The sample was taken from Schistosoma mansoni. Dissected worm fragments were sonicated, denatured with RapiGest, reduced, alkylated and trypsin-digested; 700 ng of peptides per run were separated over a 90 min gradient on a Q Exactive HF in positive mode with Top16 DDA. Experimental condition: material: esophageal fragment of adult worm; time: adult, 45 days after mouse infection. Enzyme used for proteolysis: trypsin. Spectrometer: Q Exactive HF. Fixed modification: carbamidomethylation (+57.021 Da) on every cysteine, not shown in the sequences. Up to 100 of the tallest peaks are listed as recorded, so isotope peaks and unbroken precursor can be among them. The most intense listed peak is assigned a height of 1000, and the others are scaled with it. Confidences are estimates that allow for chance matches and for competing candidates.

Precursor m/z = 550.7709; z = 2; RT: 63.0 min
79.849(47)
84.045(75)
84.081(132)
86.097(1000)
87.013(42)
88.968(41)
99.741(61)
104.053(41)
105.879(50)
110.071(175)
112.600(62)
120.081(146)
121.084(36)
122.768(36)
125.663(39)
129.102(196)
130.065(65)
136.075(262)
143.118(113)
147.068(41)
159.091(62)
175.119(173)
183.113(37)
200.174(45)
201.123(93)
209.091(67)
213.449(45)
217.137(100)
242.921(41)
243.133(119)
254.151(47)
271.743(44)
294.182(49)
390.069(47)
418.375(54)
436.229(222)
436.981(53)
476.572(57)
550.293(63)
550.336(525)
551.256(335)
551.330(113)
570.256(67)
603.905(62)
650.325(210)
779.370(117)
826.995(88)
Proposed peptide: (-17.03)-QPIEVDFNR
Match confidence: 99%
Modified residues: cyclisation to pyroglutamate on the N-terminus | Molecular formula: C49H73N13O16 | Calculated monoisotopic mass: 1099.5298 Da | Precursor error: -2.3 ppm | Matched intensity: 40% | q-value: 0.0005 | Precursor neutral mass: 1099.527 Da | Order not shown by the fragments: Q1-P2, V5-D6, F7-N8
Labelled peaks: L/I immonium at 86.097 | y3+ at 436.229 | y5+ at 650.325 | y1+ at 175.119 | F immonium at 120.081 | int(IE) at 243.133 | y6+ at 779.370 | a1+ at 84.045 | b2+ at 209.091 | a3+ at 294.182 | F immonium isotope at 121.084